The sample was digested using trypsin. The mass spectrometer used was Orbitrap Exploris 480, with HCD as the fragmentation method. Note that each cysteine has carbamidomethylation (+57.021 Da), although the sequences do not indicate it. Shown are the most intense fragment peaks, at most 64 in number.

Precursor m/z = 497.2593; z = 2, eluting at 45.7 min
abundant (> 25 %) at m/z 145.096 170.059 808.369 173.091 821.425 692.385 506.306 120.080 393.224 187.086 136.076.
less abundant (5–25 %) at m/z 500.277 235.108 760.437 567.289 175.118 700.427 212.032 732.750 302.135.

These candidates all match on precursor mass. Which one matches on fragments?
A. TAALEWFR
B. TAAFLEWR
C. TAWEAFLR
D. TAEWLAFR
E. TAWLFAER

The answer is TAEWLAFR, option D. Compare the matched b and y ions: 3 for A, 3 for B, 4 for C, 7 for D and 3 for E.

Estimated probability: 99%
Explained peaks:
y1: 175.118
y3: 393.224
y4: 506.306
y5: 692.385
y6: 821.425
b2: 173.091
b3: 302.135
a2: 145.096
immonium F: 120.080